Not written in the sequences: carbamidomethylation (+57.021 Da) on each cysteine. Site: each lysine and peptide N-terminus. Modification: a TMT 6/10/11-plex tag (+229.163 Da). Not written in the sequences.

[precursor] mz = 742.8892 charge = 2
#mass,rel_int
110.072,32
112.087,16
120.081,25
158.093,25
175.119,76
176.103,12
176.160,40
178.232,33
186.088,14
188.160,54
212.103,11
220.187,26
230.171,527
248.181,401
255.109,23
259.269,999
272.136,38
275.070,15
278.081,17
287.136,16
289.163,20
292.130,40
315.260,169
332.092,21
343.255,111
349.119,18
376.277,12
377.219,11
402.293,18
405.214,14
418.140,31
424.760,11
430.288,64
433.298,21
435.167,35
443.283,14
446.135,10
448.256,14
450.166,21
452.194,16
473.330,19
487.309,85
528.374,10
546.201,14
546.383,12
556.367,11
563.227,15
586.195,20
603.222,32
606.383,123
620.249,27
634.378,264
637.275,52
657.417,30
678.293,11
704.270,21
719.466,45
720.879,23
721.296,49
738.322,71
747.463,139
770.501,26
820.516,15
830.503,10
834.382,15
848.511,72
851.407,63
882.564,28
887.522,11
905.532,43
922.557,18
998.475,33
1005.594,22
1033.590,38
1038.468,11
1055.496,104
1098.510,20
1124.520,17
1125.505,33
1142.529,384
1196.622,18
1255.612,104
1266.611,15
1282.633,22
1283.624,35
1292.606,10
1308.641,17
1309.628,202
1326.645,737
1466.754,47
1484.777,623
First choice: ISGFITGQM[+31.9898]NR
Match probability: 90%
Not ruled out: none
Modifications: dioxidation on M9
Elemental formula: C60[13C]4H106N17[15N]O20S
Calculated mass: 1483.7656 Da
Backbone bonds with an ion: 10 of 10
Protein match: Uncharacterized protein YhcM (yhcM, P54597)
Taxon: Bacillus subtilis
Fragment annotation: 175.119: y1 +R | 289.163: y2 +N | 452.194: y3 +M[+31.9898] | 637.275: y5 +GQ | 738.322: y6 +T | 851.407: y7 +I | 998.475: y8 +F | 1055.496: y9 +G | 1142.529: y10 +S | 343.255: b1 +I | 430.288: b2 +S | 487.309: b3 +G | 634.378: b4 +F | 747.463: b5 +I | 848.511: b6 +T | 905.532: b7 +G | 1033.590: b8 +Q | 1196.622: b9 +M[+31.9898] | 158.093: y1-NH3 | 272.136: y2-NH3 | 435.167: y3-NH3 | 563.227: y4-NH3 | 620.249: y5-NH3 | 721.296: y6-NH3 | 834.382: y7-NH3 | 1038.468: y9-NH3 | 1124.520: y10-H2O | 1125.505: y10-NH3 | 830.503: b6-H2O | 887.522: b7-H2O | 315.260: a1 | 402.293: a2 | 606.383: a4 | 719.466: a5 | 820.516: a6 | 1005.594: a8 | 1484.777: parent | 287.136: int(TGQ) | 292.130: int(SGF) | 349.119: int(GQM[+31.9898]) | 405.214: int(SGFI) | 450.166: int(TGQM[+31.9898]) | 112.087: imm(R-NH3) | 120.081: imm(F) | 230.171: whole tag

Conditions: Species of origin: Bacillus subtilis PY79. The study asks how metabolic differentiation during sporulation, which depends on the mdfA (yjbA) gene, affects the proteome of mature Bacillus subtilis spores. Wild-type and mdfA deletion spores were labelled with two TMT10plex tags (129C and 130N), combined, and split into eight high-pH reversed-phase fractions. The sample: strain: PY79; material: mature spores; extract: high pH reversed-phase peptide fraction; fraction: 8. Protein cleavage by trypsin. Instrument used: Orbitrap Fusion.